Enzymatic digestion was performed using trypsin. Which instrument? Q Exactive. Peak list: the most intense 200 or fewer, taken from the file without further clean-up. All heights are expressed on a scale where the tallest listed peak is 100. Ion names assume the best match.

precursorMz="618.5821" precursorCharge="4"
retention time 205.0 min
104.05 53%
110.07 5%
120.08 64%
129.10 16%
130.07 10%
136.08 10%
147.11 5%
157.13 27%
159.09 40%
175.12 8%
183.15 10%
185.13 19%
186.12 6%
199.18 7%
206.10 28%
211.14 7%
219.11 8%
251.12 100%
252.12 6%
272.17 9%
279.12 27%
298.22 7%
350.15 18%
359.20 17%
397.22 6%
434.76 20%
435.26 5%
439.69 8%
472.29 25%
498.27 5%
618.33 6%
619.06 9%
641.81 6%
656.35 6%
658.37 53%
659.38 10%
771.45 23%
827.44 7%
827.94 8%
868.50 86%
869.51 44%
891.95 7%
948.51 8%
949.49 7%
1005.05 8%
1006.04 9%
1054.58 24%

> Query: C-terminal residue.
Residue: arginine (R).

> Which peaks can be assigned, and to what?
[(175.12, "y1"), (272.17, "y2"), (359.20, "y3"), (472.29, "y4"), (658.37, "y5"), (771.45, "y6"), (868.50, "y7"), (434.76, "y7²⁺"), (1054.58, "y8"), (827.44, "y13²⁺"), (891.95, "y14²⁺"), (948.51, "y15²⁺"), (1005.05, "y16²⁺"), (279.12, "b2"), (350.15, "b3"), (251.12, "a2"), (157.13, "int(AI-CO)"), (183.15, "int(PL-CO)"), (185.13, "int(AI)"), (186.12, "int(GK)"), (211.14, "int(PL)"), (219.11, "int(FA)"), (397.22, "int(WPL)"), (104.05, "M immonium"), (110.07, "H immonium"), (120.08, "F immonium"), (136.08, "Y immonium"), (159.09, "W immonium"), (252.12, "a2 M+1"), (435.26, "y7²⁺ M+1"), (659.38, "y5 M+1"), (827.94, "y13²⁺ M+1"), (869.51, "y7 M+1")]

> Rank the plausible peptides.
MFAILLEHYNGKWPLWLSPR (prob. 99%)

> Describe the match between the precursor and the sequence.
Theoretical m/z = 618.5819, thus error = +0.4 ppm.

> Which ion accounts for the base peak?
The ion a2 gives the peak at m/z 251.12; it corresponds to the first 2 residues (MF), charge 1+, minus CO.

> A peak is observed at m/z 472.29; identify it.
m/z 472.29 represents y4, namely the last 4 residues (LSPR), charge 1+.